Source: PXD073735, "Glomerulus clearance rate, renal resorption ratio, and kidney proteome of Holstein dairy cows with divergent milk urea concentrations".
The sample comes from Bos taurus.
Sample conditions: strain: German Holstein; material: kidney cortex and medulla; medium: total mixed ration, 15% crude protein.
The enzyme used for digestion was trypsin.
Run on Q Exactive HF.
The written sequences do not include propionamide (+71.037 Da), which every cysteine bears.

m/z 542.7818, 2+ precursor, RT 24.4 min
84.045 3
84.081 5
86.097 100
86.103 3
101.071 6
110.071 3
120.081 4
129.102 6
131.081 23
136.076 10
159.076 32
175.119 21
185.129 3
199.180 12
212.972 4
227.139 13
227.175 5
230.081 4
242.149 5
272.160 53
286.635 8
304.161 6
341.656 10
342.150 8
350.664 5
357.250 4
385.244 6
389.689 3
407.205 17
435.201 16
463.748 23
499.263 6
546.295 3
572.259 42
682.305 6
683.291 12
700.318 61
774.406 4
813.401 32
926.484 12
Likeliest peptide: SALIQHMER - almost certain
Elemental formula: C45H77N15O14S
Error: -0.4 ppm
Cleavages seen: 8 of 8
Order taken from the database: none
What each peak is:
84.045 3 imm. E-H2O
84.081 5 unknown
86.097 100 imm. L/I
86.103 3 unknown
101.071 6 imm. Q
110.071 3 imm. H
120.081 4 unknown
129.102 6 unknown
131.081 23 a2
136.076 10 unknown
159.076 32 b2
175.119 21 y1
185.129 3 internal-AL
199.180 12 internal-LI-CO
212.972 4 unknown
227.139 13 unknown
227.175 5 internal-LI
230.081 4 unknown
242.149 5 internal-IQ
272.160 53 b3
286.635 8 y4^2+
304.161 6 y2
341.656 10 y5-H2O^2+
342.150 8 y5-NH3^2+
350.664 5 y5^2+
357.250 4 a4
385.244 6 b4
389.689 3 unknown
407.205 17 y6^2+
435.201 16 y3
463.748 23 y7^2+
499.263 6 y8^2+
546.295 3 unknown
572.259 42 y4
682.305 6 y5-H2O
683.291 12 y5-NH3
700.318 61 y5
774.406 4 unknown
813.401 32 y6
926.484 12 y7